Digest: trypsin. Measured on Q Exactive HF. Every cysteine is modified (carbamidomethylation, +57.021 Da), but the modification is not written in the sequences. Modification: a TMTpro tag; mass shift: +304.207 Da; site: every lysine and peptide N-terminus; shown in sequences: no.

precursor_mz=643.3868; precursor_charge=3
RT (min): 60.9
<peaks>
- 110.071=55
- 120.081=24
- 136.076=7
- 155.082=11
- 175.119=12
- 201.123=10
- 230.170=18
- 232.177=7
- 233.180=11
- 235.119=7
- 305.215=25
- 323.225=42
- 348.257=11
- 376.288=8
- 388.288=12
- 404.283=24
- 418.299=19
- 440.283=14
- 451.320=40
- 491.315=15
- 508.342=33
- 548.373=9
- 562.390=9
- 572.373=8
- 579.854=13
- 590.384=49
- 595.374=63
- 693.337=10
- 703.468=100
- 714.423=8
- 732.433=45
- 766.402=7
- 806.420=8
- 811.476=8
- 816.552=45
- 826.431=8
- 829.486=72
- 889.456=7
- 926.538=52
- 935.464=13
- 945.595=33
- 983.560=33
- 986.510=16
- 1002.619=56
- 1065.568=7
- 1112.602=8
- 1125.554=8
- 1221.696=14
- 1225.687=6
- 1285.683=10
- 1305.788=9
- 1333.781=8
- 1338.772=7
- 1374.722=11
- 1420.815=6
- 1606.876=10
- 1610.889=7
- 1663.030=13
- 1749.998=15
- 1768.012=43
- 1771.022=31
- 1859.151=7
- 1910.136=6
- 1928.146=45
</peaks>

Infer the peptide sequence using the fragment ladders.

Charge 3+ and m/z 643.3868 put the neutral mass of the precursor at 1927.139 Da.

y series, C-terminal end first, starting from the mass of water plus a proton (19.018):
y1 451.320: +432.302 = K(+304.21)
y2 508.342: +57.022 = G
y3 595.374: +87.032 = S
y4 732.433: +137.059 = H
y5 829.486: +97.053 = P
y6 926.538: +97.052 = P
y7 983.560: +57.022 = G
y8 1112.602: +129.042 = E
y9 1225.687: +113.085 = L/I
y10 1338.772: +113.085 = L/I
Remaining mass between the last y ion and MH+: 589.37 = possibly V + W, after taking off the terminal +304.21

b series | from N-terminus | start H+ (1.007):
b1 404.283: +403.276 = V with the terminal +304.21
b2 491.315: +87.032 = S
b3 590.384: +99.069 = V
b4 703.468: +113.084 = L/I
b5 816.552: +113.084 = L/I
b6 945.595: +129.043 = E
b7 1002.619: +57.024 = G
b ion 1333.781: +331.162 = an open gap
b ion 1420.815: +87.034 = S
MH+ - H2O - last b ion: 489.32 = possibly G + K(+304.21)

VSVLLEGPPHSGK is the matched peptide, and its calculated mass is 1927.139 Da. Caveat: nothing in these steps tells L from I.

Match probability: 99%
Identified fragments: Imm-H (110.071), internal GP (155.082), internal PH (235.119), whole tag (305.215), a1 (376.288), b1 (404.283), y1 (451.320), b2 (491.315), y2 (508.342), a3 (562.390), b3-H2O (572.373), b3 (590.384), y3 (595.374), b4 (703.468), y4-H2O (714.423), y4 (732.433), y5-H2O (811.476), b5 (816.552), y5 (829.486), y6 (926.538), b6 (945.595), y7 (983.560), b7 (1002.619), y8 (1112.602), y9 (1225.687), a10 (1305.788), b10 (1333.781), y10 (1338.772), b11 (1420.815), precursor (1928.146)